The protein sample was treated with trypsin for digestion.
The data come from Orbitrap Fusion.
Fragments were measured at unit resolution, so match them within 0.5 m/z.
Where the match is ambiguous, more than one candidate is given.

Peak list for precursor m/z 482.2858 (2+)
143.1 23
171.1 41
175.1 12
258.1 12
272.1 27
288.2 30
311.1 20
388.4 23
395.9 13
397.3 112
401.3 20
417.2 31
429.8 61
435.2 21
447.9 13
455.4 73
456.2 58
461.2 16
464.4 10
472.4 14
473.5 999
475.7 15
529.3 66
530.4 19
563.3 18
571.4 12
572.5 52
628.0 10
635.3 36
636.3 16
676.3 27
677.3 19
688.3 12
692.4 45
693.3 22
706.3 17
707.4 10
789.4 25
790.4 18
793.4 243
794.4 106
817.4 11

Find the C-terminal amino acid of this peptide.
The residue is arginine (R).

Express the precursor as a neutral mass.
962.557 Da, obtained as 2 × (m/z − 1.00728).

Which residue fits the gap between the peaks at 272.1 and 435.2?
The distance between the peaks is 163.1, which fits the residue mass of tyrosine (Y), 163.1.

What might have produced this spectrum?
GLTYGALIR
Assignment confidence: 0.99
Other candidates: none

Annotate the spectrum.
y1: 175.1
y2: 288.2
y3: 401.3
y5: 529.3
y6: 692.4
y7: 793.4
y7²⁺: 397.3
b2: 171.1
b3: 272.1
b4: 435.2
b6: 563.3
b7: 676.3
b8: 789.4
y4-NH3: 455.4
b4-H2O: 417.2
a2: 143.1
precursor-H2O²⁺: 473.5
y5+i: 530.4
y6+i: 693.3
y7+i: 794.4

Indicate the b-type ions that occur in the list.
b2, b3, b4, b6, b7 and b8.

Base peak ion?
Assignment for m/z 473.5: precursor-H2O²⁺, i.e. the whole peptide after loss of water.